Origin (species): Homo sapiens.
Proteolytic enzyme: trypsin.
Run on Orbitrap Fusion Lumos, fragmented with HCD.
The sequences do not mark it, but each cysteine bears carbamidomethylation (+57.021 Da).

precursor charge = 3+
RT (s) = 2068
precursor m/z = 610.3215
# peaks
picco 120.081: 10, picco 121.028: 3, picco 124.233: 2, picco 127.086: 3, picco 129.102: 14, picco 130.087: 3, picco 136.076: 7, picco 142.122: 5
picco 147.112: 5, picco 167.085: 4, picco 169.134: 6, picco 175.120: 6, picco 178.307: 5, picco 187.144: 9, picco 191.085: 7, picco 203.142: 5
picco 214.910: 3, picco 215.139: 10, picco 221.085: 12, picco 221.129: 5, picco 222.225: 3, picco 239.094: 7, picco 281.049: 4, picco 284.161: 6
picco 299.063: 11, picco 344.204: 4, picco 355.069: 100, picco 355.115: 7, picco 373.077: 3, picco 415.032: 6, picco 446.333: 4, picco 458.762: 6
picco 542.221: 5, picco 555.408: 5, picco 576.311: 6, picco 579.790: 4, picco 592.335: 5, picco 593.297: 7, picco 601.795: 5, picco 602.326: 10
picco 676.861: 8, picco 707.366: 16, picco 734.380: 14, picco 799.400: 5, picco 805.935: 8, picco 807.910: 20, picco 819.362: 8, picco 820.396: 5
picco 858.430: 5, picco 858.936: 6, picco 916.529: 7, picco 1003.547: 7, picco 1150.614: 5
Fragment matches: 147.112 is y1 +K, 916.529 is y9, 458.762 is y9++, 1003.547 is y10 +S, 1150.614 is y11 +F, 676.861 is y13++ +TT, 734.380 is y14++ +D, 807.910 is y15++ +F, 858.430 is y16++ +T, 215.139 is b2 +LT, 129.102 is y1-H2O, 130.087 is y1-NH3, 799.400 is y15-NH3++, 187.144 is a2, 120.081 is imm. F, 858.936 is y16++ M+1
ID: LTFDTTFSPNTGKKSGK 0.99
PTMs: none
Formula: C81H129N21O27
Precursor mass error: +3.3 ppm
Backbone bonds with an ion: 8 of 16
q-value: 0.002
Source protein: Non-selective voltage-gated ion channel VDAC2 (VDAC2, P45880)
Protein's organism: Homo sapiens
Neutral mass: 1827.943 Da
Order not fixed by the main ion series: P9-G16